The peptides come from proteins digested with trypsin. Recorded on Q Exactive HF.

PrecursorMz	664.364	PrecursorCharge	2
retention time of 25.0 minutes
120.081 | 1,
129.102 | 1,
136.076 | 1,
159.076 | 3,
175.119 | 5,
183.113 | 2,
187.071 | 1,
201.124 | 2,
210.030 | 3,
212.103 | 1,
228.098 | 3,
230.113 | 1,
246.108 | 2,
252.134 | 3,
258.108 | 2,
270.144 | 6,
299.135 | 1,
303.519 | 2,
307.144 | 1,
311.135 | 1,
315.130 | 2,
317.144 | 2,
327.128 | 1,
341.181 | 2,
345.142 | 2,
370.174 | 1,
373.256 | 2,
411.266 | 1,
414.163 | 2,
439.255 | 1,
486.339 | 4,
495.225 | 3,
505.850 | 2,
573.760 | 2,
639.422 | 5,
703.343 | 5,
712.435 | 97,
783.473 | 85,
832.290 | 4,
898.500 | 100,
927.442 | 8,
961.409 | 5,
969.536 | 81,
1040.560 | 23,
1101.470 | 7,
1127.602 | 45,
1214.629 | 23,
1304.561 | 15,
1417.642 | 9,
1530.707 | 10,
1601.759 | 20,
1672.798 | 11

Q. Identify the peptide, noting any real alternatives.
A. LSSAADAPEIVVR (99%)

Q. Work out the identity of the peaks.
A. y1+ (175.119); y3+ (373.256); y4+ (486.339); y6+ (712.435); y7+ (783.473); y8+ (898.500); y9+ (969.536); y11+ (1127.602); y12+ (1214.629); b2+ (201.124); b2-H2O+ (183.113); b3-H2O+ (270.144); b4-H2O+ (341.181); internal SA (159.076); internal SAA-H2O (212.103); internal SSA-H2O (228.098); internal SAA (230.113); internal SSA (246.108); internal AAD (258.108); internal SSAA (317.144); internal SAAD (345.142); internal PEIV (439.255)
Likely also present: GEQAALIWEGNDENERR, charge 3, m/z 662.98; its peaks: b2+ (187.071); b3+ (315.130); y5+ (703.343); y10+ (1304.561); y11+ (1417.642); y13+ (1601.759); y14+ (1672.798)